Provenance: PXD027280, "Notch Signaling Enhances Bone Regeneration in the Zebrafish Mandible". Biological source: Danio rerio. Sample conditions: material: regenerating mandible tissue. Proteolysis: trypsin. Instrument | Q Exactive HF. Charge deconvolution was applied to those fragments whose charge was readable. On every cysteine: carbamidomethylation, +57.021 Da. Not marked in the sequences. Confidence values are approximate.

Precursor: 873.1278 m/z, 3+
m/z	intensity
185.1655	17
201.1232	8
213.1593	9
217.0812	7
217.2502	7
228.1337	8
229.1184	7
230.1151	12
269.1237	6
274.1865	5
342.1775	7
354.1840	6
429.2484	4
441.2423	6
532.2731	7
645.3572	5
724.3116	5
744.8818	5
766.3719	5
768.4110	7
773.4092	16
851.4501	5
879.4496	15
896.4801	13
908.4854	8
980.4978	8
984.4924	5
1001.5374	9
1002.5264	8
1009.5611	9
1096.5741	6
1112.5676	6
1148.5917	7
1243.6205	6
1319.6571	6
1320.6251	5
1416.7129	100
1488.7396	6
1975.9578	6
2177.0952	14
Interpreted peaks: no ion series assigned
Proposed sequence: no reliable match